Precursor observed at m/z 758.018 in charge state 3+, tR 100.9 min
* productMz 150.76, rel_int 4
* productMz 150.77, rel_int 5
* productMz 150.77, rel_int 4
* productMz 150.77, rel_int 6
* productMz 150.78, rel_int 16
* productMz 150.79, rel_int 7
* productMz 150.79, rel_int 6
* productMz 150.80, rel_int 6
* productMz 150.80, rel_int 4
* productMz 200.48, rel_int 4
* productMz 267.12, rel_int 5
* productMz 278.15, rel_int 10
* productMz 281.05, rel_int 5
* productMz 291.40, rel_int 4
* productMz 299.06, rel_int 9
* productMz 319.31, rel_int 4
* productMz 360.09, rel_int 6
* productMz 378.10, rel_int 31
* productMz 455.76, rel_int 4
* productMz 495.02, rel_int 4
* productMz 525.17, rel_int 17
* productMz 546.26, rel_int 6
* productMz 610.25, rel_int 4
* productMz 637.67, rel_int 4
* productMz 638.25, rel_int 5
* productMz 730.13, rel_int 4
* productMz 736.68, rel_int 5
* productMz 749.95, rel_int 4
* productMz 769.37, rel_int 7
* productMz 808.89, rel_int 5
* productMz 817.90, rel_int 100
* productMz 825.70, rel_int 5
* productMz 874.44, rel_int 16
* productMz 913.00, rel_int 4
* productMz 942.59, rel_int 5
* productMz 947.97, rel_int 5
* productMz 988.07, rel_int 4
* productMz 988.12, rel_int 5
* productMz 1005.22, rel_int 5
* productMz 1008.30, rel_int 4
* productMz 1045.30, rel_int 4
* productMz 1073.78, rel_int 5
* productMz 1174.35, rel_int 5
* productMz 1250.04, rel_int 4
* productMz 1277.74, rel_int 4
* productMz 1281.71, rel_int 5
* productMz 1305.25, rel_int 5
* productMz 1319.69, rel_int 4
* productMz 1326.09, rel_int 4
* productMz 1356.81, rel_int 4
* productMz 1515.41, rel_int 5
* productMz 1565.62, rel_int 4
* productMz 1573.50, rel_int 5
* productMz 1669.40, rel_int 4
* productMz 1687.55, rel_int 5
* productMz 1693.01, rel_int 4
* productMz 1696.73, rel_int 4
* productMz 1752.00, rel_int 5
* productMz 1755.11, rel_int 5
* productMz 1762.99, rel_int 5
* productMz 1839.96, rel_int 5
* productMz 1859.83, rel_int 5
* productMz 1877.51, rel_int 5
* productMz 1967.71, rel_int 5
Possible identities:
  DDM(ox)FLPTGTDESDKLAEIMK: 0.90
Modified residues: oxidation on M3; Molecular formula: C96H154N22O37S2; Protein's organism: Chlamydomonas reinhardtii; Residues whose order the peaks leave open: D1-M3, T7-I18, M19-K20
Marked peaks: y2 at 278.15; b3-H2O at 360.09; b3 at 378.10; b4 at 525.17; a5 at 610.25; b5 at 638.25; parent-CH4SO^3+ at 736.68; y14^2+ at 769.37; y15-H2O^2+ at 808.89; y15^2+ at 817.90; y16^2+ at 874.44; y17^2+ at 947.97

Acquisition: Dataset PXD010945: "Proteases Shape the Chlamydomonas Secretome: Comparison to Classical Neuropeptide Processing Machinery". The sample was sourced from Chlamydomonas reinhardtii. The sample: material: soluble secretome of mating gametes; extract: SDS-PAGE gel slice, tryptic digest. For digestion, trypsin was used. Instrument: Orbitrap Fusion.